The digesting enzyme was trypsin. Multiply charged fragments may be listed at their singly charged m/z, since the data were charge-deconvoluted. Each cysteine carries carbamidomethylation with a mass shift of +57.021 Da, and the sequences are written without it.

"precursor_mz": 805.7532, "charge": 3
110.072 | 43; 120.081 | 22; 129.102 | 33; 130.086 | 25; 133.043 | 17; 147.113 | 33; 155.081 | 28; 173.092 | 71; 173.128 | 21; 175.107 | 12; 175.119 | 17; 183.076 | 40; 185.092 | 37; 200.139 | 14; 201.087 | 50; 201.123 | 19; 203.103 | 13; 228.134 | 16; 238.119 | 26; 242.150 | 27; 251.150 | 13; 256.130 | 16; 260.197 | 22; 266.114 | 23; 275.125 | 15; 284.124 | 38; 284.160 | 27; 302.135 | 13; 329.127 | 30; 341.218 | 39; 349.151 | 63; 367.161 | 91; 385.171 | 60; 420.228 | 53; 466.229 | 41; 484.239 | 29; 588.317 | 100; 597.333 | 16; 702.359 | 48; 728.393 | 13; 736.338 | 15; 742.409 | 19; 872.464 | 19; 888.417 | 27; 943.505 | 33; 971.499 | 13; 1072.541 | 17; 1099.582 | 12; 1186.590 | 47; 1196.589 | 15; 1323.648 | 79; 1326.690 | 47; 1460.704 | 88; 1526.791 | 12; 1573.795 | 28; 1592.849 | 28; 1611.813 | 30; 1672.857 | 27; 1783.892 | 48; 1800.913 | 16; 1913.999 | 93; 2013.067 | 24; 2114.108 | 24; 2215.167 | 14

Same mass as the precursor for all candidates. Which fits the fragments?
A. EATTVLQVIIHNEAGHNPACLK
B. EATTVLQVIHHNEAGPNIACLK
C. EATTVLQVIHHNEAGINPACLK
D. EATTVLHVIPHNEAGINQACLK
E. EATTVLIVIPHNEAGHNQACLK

C, EATTVLQVIHHNEAGINPACLK.

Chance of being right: 0.99
Assigned peaks: y1 (147.113), y2 (260.197), y3 (420.228), y5 (588.317), y6 (702.359), y8 (872.464), y9 (943.505), y10 (1072.541), y11 (1186.590), y12 (1323.648), y13 (1460.704), y14 (1573.795), y15 (1672.857), y16 (1800.913), y17 (1913.999), y18 (2013.067), y19 (2114.108), y20 (2215.167), b2 (201.087), b3 (302.135), y1-H2O (129.102), y1-NH3 (130.086), y16-NH3 (1783.892), y20-NH3²⁺ (1099.582), b2-H2O (183.076), b3-H2O (284.124), b4-H2O (385.171), b5-H2O (484.239), b12-NH3 (1326.690), a2 (173.092), internal TV-CO (173.128), internal TT-CO (175.107), internal TT-H2O (185.092), internal QV-CO (200.139), internal TV (201.123), internal TT (203.103), internal QV (228.134), internal LQ (242.150), internal IH (251.150), internal HH (275.125), internal PAC (329.127), internal VLQ (341.218), H immonium (110.072), C(cam) immonium (133.043)